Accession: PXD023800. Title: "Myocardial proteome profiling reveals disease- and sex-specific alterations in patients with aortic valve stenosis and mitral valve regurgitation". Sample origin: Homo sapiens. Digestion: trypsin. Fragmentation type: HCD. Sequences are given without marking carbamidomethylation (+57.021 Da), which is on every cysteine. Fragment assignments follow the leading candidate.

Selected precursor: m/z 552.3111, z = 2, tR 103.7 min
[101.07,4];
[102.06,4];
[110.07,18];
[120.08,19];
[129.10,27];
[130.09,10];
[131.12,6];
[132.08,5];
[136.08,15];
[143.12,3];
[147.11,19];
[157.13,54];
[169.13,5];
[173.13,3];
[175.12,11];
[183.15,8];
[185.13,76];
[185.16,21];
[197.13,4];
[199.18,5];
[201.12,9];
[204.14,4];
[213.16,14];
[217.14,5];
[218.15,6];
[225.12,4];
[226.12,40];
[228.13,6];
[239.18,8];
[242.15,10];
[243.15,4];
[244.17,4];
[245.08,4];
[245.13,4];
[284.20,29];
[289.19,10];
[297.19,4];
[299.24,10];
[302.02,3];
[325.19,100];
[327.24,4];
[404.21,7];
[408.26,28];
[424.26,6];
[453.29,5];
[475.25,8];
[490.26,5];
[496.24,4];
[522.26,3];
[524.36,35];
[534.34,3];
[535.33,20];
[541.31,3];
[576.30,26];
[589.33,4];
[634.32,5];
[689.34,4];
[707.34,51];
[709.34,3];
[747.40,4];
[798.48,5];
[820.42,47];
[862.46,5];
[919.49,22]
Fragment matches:
| m/z | ion |
|---|---|
| 147.11 | y1 |
| 218.15 | y2 |
| 289.19 | y3 |
| 475.25 | y5 |
| 576.30 | y6 |
| 707.34 | y7 |
| 820.42 | y8 |
| 919.49 | y9 |
| 185.13 | b2 |
| 284.20 | b3 |
| 129.10 | y1-H2O |
| 130.09 | y1-NH3 |
| 201.12 | y2-NH3 |
| 689.34 | y7-H2O |
| 157.13 | a2 |
| 185.16 | internal-LV-CO |
| 213.16 | internal-LV |
| 217.14 | internal-LM-CO |
| 245.13 | internal-LM |
Top hit: ALVLMTADAAK [99%]
Molecular formula: C48H86N12O15S; Error: +1.8 ppm; Bond coverage: 8 of 10; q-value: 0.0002; Termini: one end was not made by the enzyme